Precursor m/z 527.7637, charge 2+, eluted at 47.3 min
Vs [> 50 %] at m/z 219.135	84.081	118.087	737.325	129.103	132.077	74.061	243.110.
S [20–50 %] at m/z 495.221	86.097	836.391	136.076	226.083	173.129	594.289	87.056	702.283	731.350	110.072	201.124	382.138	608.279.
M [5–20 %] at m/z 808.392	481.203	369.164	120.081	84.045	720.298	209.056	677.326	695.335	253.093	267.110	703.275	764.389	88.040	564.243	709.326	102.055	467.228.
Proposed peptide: NQIDHEVTV
Confidence in the match: 0.99
Alternative assignments: none close
Modifications: none
Formula: C44H71N13O17
Precursor error: +3.6 ppm
Bond coverage: 5 of 8
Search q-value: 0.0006
Protein match: Midasin (MDN1, Q9NU22)
Residues: 1925-1933
Precursor neutral mass: 1053.513 Da
Order taken from the database: N1-Q2, I3-H5
Annotation: {"immonium T": 74.061, "immonium E-H2O": 84.045, "immonium L/I": 86.097, "a1": 87.056, "immonium D": 88.040, "immonium E": 102.055, "immonium H": 110.072, "y1": 118.087, "y2-H2O": 201.124, "y2": 219.135, "b2-NH3": 226.083, "b2": 243.110, "DH internal": 253.093, "HE internal": 267.110, "b6++": 369.164, "DHE internal": 382.138, "HEVT internal": 467.228, "DHEV internal": 481.203, "IDHE internal": 495.221, "b5": 608.279, "a6": 709.326, "b6-NH3": 720.298, "b6": 737.325, "b7": 836.391}

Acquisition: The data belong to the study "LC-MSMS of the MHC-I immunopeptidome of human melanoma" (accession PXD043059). The specimen is from Homo sapiens. Experimental condition: extract: MHC class I immunoprecipitated peptides. Undigested sample; no protease applied. Instrument: orbitrap.